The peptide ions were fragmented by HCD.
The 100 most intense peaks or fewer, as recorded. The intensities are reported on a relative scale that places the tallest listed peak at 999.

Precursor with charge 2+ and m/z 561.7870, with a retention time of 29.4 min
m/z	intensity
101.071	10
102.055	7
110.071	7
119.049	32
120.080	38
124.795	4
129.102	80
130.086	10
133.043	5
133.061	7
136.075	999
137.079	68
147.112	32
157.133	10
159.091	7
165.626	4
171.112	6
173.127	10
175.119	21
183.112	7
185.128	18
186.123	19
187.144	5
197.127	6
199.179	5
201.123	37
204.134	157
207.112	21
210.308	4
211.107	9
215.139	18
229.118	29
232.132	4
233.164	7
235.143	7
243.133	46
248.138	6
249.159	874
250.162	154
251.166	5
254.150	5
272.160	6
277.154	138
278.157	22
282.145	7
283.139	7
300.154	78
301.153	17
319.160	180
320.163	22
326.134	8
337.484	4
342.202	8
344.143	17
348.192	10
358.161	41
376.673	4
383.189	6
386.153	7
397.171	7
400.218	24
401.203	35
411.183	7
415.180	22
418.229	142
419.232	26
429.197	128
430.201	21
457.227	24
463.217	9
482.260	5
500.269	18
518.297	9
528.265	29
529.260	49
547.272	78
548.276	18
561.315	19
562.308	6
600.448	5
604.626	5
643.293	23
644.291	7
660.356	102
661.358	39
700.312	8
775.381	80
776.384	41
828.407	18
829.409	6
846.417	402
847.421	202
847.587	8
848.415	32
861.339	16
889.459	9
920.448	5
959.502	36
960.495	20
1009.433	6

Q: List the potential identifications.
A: YIADIEVDGK (prob. 99%)

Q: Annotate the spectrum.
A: y1 (147.11), y2 (204.13), y3 (319.16), y4 (418.23), y5 (547.27), y6 (660.36), y7 (775.38), y8 (846.42), y9 (959.50), b2 (277.15), b3 (348.19), b4 (463.22), y1-H2O (129.10), y1-NH3 (130.09), y2-H2O (186.12), y3-H2O (301.15), y4-H2O (400.22), y4-NH3 (401.20), y5-H2O (529.26), y8-H2O (828.41), a2 (249.16), internal IA-CO (157.13), internal IA (185.13), internal DI-CO (201.12), internal IE-CO (215.14), internal DI (229.12), internal IE (243.13), internal IAD (300.15), internal EVD-H2O (326.13), internal IEV (342.20), internal EVD (344.14), internal DIE (358.16), internal ADIE (429.20), internal DIEV (457.23), imm E (102.06), imm Y (136.08), imm Y M+1 (137.08), a2 M+1 (250.16), a2 M+2 (251.17), b2 M+1 (278.16), y3 M+1 (320.16), y4 M+1 (419.23), internal ADIE M+1 (430.20), y5 M+1 (548.28), y6 M+1 (661.36), y7 M+1 (776.38), y8-H2O M+1 (829.41), y8 M+1 (847.42)

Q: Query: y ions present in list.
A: y1, y2, y3, y4, y5, y6, y7, y8 and y9.

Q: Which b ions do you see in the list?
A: b2, b3 and b4.

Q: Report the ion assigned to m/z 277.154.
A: The peak at m/z 277.154 comes from b2, that is, the first 2 residues (YI), charge 1+.

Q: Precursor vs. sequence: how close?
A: That is an error of -0.9 ppm, since the calculated m/z is 561.7875.